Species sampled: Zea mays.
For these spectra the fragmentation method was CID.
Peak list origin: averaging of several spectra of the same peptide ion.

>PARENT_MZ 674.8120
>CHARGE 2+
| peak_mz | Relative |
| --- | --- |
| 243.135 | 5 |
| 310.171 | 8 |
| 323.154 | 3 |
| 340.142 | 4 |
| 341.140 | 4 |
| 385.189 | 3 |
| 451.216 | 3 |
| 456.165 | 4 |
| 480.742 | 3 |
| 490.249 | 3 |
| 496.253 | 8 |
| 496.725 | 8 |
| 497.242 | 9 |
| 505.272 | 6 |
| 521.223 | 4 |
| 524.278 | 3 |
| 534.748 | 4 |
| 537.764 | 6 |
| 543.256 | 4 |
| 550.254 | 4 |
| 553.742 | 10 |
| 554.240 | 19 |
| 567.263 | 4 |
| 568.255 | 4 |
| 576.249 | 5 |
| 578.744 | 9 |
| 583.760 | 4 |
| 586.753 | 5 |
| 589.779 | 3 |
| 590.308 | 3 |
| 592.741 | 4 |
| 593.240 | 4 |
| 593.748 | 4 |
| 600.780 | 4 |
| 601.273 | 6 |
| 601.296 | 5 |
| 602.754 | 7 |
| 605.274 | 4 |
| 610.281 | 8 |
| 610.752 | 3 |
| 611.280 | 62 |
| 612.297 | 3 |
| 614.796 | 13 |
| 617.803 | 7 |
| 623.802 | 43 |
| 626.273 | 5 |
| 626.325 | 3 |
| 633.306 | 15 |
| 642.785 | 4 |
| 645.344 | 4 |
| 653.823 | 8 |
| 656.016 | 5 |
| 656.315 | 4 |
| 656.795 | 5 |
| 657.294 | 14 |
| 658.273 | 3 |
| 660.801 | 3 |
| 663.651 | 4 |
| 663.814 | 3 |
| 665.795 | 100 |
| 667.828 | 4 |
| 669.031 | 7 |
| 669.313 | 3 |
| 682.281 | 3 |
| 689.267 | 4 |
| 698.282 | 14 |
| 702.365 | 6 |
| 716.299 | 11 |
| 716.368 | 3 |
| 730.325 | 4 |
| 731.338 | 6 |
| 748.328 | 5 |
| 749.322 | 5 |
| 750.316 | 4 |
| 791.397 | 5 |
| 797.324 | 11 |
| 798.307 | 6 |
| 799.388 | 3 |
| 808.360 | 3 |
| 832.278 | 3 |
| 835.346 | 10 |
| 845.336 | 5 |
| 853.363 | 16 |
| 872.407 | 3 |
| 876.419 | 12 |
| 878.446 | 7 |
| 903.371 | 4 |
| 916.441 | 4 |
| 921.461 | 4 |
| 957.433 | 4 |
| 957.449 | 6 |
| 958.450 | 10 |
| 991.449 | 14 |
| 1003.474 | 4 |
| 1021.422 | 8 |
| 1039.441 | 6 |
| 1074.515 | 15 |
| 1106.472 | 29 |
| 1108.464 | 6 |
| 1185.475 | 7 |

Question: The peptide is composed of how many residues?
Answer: Residues: 10.

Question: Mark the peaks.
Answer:
  310.171 y2
  496.253 y3
  633.306 y4
  748.328 y5
  876.419 y6
  991.449 y7
  1106.472 y8
  553.742 y8^2+
  610.281 y9^2+
  601.273 b5
  716.299 b6
  853.363 b7
  1039.441 b8
  730.325 y5-18
  340.142 b3-18
  698.282 b6-18
  835.346 b7-18
  1021.422 b8-18
  1185.475 b9-17
  592.741 b9-18^2+
  593.240 b9-17^2+
  665.795 precursor-18^2+
  567.263 internal-KDHW
  593.748 b9-17^2+ iso1
  749.322 y5 iso1
  750.316 y5 iso2

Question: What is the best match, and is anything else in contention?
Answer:
1. EIDDKDHWYK - 99%

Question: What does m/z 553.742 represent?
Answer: Assignment for m/z 553.742: y8^2+, i.e. the last 8 residues (DDKDHWYK), charge 2+.

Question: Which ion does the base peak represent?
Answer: The peak at m/z 665.795 comes from precursor-18^2+, that is, the whole peptide after loss of water.

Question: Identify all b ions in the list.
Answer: b5, b6, b7 and b8.

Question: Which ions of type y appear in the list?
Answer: y2, y3, y4, y5, y6, y7, y8 and y9.